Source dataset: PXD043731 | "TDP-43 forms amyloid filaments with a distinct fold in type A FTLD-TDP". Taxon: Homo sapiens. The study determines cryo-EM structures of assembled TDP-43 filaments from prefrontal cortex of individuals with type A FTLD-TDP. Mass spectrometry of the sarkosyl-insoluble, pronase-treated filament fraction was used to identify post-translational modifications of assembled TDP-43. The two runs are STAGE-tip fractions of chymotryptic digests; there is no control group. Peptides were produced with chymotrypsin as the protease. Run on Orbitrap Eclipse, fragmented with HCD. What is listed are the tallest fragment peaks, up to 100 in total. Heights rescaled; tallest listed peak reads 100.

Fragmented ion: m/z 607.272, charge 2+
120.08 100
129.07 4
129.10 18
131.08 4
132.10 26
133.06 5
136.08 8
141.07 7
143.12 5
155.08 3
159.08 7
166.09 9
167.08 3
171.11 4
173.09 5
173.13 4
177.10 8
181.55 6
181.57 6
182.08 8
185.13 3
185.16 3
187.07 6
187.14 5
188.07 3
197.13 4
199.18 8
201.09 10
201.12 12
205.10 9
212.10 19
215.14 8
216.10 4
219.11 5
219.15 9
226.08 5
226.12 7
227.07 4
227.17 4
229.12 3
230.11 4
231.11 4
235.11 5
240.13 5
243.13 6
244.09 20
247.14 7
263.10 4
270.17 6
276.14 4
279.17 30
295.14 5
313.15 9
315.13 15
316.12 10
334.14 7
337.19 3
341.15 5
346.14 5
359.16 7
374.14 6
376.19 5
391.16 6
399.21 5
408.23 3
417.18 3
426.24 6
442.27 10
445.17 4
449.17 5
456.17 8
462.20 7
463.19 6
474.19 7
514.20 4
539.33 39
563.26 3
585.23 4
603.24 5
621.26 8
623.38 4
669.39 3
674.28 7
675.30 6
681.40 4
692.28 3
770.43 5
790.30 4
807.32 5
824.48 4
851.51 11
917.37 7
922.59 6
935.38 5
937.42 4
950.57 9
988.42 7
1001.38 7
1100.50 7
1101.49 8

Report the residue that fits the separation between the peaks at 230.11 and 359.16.
Observed difference: 129.05. Matching residue: glutamate (E). Residue mass: 129.04.

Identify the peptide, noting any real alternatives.
1) GTAEDFADQFL, 0.99

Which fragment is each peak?
* 120.08 = F immonium
* 131.08 = a2
* 132.10 = y1
* 141.07 = b2-H2O
* 159.08 = b2
* 212.10 = b3-H2O
* 230.11 = b3
* 279.17 = y2
* 315.13 = internal-ADQ
* 316.12 = internal-AED
* 334.14 = internal-DFA
* 341.15 = b4-H2O
* 359.16 = b4
* 391.16 = internal-DQF
* 449.17 = internal-DFAD
* 456.17 = b5-H2O
* 462.20 = internal-FADQ
* 474.19 = b5
* 603.24 = b6-H2O
* 621.26 = b6
* 674.28 = b7-H2O
* 692.28 = b7
* 807.32 = b8
* 917.37 = b9-H2O
* 935.38 = b9

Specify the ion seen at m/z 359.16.
The signal at m/z 359.16 is annotated b4: the first 4 residues (GTAE), charge 1+.

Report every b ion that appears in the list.
b2, b3, b4, b5, b6, b7, b8 and b9.